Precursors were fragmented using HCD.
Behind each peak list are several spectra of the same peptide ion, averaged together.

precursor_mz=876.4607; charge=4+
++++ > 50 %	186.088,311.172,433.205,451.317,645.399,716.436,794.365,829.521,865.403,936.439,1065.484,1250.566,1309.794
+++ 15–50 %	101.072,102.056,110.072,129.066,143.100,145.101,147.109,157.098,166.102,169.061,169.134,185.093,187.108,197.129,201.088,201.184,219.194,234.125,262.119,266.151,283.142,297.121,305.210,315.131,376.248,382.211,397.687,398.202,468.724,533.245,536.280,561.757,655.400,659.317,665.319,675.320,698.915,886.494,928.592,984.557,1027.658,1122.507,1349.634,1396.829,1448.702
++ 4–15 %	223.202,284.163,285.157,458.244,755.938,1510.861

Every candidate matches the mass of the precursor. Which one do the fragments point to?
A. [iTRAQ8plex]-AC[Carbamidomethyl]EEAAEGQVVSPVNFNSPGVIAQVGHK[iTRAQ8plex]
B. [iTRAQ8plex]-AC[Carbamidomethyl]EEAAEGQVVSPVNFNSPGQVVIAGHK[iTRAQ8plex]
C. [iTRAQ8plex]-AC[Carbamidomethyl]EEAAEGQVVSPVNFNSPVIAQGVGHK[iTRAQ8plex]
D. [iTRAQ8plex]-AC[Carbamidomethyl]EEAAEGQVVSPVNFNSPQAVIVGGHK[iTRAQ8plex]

Option B, [iTRAQ8plex]-AC[Carbamidomethyl]EEAAEGQVVSPVNFNSPGQVVIAGHK[iTRAQ8plex]. The b and y ion matches total 21 for A, 25 for B, 21 for C and 21 for D.

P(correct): 99%
Peak annotations: 101.072 (immonium Q), 102.056 (immonium E), 110.072 (immonium H), 129.066 (int(AG)), 157.098 (int(SP-28)), 169.134 (int(PV-28)), 185.093 (int(SP)), 186.088 (int(GQ)), 187.108 (int(VS)), 197.129 (int(PV)), 201.088 (int(EA)), 234.125 (int(NF-28)), 262.119 (int(NF)), 266.151 (int(VSP-18)), 283.142 (int(PGQ)), 284.163 (int(VSP)), 285.157 (int(GQV)), 297.121 (int(EGQ-18)), 305.210 (tag ion), 311.172 (int(PVN)), 315.131 (int(EGQ)), 376.248 (b1), 382.211 (int(PGQV)), 398.202 (int(SPVN)), 451.317 (y1), 458.244 (int(PVNF)), 536.280 (b2), 645.399 (y3), 655.400 (y10^2), 659.317 (int(PVNFNS)), 665.319 (b3), 698.915 (y11^2), 716.436 (y4), 755.938 (y12^2), 794.365 (b4), 829.521 (y5), 865.403 (b5), 886.494 (y14^2), 928.592 (y6), 936.439 (b6), 984.557 (y16^2), 1027.658 (y7), 1065.484 (b7), 1122.507 (b8), 1250.566 (b9), 1309.794 (y10), 1349.634 (b10), 1396.829 (y11), 1448.702 (b11), 1510.861 (y12)